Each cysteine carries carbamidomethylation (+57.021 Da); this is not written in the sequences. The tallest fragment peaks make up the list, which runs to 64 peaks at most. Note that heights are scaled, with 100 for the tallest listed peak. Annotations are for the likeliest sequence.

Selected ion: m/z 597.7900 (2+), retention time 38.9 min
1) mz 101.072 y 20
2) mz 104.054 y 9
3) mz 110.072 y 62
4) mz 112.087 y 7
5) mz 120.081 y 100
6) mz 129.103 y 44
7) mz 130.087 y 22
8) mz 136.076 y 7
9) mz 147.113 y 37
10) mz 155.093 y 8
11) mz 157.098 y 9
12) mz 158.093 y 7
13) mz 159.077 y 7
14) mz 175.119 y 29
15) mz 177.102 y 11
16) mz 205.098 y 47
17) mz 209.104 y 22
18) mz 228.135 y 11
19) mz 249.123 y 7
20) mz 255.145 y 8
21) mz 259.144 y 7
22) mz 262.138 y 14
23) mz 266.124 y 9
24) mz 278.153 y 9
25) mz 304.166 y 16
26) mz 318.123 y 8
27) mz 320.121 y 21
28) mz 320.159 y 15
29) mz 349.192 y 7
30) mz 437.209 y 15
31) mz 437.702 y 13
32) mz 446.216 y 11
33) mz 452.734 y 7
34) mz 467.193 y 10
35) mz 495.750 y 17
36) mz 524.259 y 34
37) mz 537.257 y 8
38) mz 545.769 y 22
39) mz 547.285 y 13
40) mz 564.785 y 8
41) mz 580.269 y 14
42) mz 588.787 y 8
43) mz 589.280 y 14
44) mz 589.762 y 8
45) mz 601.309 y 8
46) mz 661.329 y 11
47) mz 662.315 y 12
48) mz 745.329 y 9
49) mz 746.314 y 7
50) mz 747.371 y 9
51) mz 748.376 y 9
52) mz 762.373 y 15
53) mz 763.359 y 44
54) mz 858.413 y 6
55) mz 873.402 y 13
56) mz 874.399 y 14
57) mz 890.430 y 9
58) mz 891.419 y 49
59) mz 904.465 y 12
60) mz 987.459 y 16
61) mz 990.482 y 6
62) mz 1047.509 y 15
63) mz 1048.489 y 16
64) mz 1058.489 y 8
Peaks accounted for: 147.113 y1; 262.138 y2; 547.285 y4; 662.315 y5; 763.359 y6; 891.419 y7; 446.216 y7^2+; 990.482 y8; 495.750 y8^2+; 1047.509 y9; 524.259 y9^2+; 205.098 b2; 304.166 b3; 129.103 y1-H2O; 130.087 y1-NH3; 873.402 y7-H2O; 874.399 y7-NH3; 437.209 y7-H2O^2+; 437.702 y7-NH3^2+; 177.102 a2; 588.787 p-H2O^2+; 589.280 p-NH3^2+; 157.098 internal GV; 228.135 internal VQ; 101.072 imm. Q; 112.087 imm. R-NH3; 120.081 imm. F
Sequence: FGVQTDRQ[+0.9840]DK (0.99)
Modifications: deamidation on Q8; Precursor error: -1.9 ppm; Matched intensity: 58%; Bond coverage: 8 of 9; Taxon: Homo sapiens; Measured neutral mass: 1193.565 Da; Stretches of unproven order: R7-Q8

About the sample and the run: The sample material stems from Homo sapiens. Peptide fragmentation: HCD.